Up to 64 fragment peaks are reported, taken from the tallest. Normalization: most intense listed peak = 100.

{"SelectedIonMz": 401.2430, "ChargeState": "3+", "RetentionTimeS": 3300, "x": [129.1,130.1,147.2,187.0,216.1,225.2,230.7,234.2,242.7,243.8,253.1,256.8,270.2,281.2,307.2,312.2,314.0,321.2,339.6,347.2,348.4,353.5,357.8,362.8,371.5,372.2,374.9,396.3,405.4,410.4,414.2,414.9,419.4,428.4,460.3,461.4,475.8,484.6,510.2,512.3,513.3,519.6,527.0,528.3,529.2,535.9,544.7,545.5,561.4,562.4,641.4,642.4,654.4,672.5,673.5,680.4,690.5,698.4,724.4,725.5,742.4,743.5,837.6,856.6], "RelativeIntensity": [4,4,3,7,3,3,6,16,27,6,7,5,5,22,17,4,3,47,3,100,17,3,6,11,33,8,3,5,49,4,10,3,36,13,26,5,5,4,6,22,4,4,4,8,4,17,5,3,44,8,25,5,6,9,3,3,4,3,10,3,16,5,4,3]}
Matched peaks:
y1 +K 147.2
y2 +S 234.2
y3 +I 347.2
y4 +I 460.3
y5 +T 561.4
y5(2+) 281.2
y6 +E 690.5
b2 +IR 270.2
b4 +EL 512.3
b5 +E 641.4
b5(2+) 321.2
b6 +T 742.4
b6(2+) 371.5
b7(2+) +I 428.4
b9(2+) +IS 528.3
y1-H2O 129.1
y1-NH3 130.1
y2-H2O 216.1
y9-H2O(2+) 535.9
b2-NH3 253.1
b6-H2O 724.4
b6-H2O(2+) 362.8
b7-H2O(2+) 419.4
y4+i 461.4
b4+i 513.3
y5+i 562.4
b5+i 642.4
b6-H2O+i 725.5
b6+i 743.5
ID: IRELETIISK
Match confidence: near certain, 99%
Close rivals: n/a
Modified residues: none
Molecular formula: C53H96N14O17
Explained intensity: 67%
Protein: Transcription elongation factor GreA (greA, Q5ZZL8)
Position in protein: 67-76

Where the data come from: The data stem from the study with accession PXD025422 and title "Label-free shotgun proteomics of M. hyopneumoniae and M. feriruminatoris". The study's record names Mesomycoplasma hyopneumoniae 232 and Mycoplasma feriruminatoris. The sample: strain: 232; material: cells; medium: Hayflick medium without glucose with 0.5% sodium pyruvate; time: 48 h growth. Proteolysis: trypsin. Measured on LTQ Orbitrap Velos (CID). Fragment m/z values are accurate only to about 0.5.